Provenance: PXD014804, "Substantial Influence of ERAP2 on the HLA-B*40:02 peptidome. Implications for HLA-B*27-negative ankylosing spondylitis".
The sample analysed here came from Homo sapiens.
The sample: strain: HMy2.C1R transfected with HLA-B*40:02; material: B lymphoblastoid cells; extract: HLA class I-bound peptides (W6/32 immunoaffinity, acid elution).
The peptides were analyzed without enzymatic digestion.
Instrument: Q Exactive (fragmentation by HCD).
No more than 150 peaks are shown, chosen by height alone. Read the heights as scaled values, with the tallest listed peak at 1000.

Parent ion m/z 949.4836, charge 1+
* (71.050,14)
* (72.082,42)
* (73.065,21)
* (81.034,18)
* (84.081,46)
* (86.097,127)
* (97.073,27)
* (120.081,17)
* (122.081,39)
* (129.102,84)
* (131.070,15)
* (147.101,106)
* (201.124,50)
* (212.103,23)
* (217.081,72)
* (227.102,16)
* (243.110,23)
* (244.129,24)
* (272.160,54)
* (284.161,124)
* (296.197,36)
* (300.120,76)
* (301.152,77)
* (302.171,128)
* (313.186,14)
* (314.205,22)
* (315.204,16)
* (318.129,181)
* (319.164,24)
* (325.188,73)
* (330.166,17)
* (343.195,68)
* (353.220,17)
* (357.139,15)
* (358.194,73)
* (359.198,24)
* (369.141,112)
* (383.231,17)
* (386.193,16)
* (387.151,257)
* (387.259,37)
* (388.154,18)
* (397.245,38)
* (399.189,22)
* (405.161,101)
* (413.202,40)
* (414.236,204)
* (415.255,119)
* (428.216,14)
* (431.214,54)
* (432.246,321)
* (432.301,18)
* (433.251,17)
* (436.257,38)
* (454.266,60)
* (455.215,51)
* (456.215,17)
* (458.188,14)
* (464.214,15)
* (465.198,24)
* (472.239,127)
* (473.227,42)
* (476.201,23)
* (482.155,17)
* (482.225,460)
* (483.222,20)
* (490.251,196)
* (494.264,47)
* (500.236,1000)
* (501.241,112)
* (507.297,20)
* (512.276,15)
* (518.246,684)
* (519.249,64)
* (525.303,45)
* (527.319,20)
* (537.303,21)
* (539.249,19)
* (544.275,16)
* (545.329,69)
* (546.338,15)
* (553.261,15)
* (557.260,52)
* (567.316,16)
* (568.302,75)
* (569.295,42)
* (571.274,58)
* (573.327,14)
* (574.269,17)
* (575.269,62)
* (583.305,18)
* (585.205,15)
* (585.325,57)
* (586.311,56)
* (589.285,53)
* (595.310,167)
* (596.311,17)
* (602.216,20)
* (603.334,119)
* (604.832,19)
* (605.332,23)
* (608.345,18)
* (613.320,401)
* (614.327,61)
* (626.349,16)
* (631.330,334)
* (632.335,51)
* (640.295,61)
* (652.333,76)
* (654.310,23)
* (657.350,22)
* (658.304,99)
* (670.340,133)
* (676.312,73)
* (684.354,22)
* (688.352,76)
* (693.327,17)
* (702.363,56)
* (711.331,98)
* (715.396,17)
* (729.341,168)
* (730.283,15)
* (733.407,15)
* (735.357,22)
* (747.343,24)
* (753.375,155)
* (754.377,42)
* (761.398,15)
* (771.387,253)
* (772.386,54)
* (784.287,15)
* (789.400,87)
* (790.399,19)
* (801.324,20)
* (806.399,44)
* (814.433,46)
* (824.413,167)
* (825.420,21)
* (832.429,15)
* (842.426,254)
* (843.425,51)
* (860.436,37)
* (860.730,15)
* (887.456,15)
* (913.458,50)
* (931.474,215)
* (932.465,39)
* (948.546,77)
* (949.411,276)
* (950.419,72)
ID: SETSLIGTAA
Confidence: almost certain, 99%
Could also be: none close
Elemental formula: C39H68N10O17
Precursor mass error: -0.1 ppm
Share of listed intensity explained: 54%
Backbone bonds with an ion: 8 of 9
From protein: Squalene monooxygenase (SQLE, Q14534)
Protein's organism: Homo sapiens
Precursor neutral mass: 948.476 Da
Ion assignments: {"319.164": "y_4", "432.246": "y_5", "545.329": "y_6", "733.407": "y_8", "217.081": "b_2", "318.129": "b_3", "405.161": "b_4", "518.246": "b_5", "631.330": "b_6", "688.352": "b_7", "789.400": "b_8", "860.436": "b_9", "244.129": "y_3-H2O", "301.152": "y_4-H2O", "414.236": "y_5-H2O", "527.319": "y_6-H2O", "715.396": "y_8-H2O", "500.236": "b_5-H2O", "613.320": "b_6-H2O", "670.340": "b_7-H2O", "771.387": "b_8-H2O", "842.426": "b_9-H2O", "490.251": "a_5", "603.334": "a_6", "931.474": "precursor-H2O", "932.465": "precursor-NH3", "201.124": "internal SL", "272.160": "internal IGT", "284.161": "internal TSL-H2O", "296.197": "internal SLI-H2O", "302.171": "internal TSL", "314.205": "internal SLI", "343.195": "internal IGTA", "415.255": "internal TSLI", "431.214": "internal ETSL", "86.097": "L/I immonium", "433.251": "y_5 isotope", "501.241": "b_5-H2O isotope", "519.249": "b_5 isotope", "614.327": "b_6-H2O isotope", "632.335": "b_6 isotope", "772.386": "b_8-H2O isotope", "790.399": "b_8 isotope", "843.425": "b_9-H2O isotope"}